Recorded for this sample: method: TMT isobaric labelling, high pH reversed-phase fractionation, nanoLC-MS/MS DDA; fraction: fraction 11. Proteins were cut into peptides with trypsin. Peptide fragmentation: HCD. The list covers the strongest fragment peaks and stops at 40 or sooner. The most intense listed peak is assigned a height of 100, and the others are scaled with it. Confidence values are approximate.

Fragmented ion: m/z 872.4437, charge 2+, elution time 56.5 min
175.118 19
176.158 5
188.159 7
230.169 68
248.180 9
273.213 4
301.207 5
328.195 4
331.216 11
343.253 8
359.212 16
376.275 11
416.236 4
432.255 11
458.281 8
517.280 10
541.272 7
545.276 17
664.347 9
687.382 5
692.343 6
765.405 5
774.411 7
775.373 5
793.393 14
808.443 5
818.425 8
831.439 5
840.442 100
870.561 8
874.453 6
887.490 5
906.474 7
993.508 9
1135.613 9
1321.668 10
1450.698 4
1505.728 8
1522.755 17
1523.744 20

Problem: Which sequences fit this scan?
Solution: (+229.16)-EGEFTLSAM(+15.99)TSGIR [99%]

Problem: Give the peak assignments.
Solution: 175.12 y1 | 230.17 intact tag | 328.20 y3-NH3 | 331.22 a1 | 359.21 b1 | 416.24 b2 | 432.26 y4 | 517.28 a3 | 545.28 b3 | 664.35 a4 | 687.38 y7-CH4SO | 692.34 b4 | 774.41 y8-CH4SO | 775.37 b5-H2O | 793.39 b5 | 840.44 precursor-CH4SO(2+) | 887.49 y9-CH4SO | 906.47 b6 | 993.51 b7 | 1135.61 y11-CH4SO | 1321.67 y13-CH4SO

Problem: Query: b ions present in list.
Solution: b1, b2, b3, b4, b5, b6 and b7.

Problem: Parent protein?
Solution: Myosin phosphatase Rho-interacting protein (MPRIP, Q6WCQ1, Homo sapiens), residues 458 to 471 (shared; other genes: 3).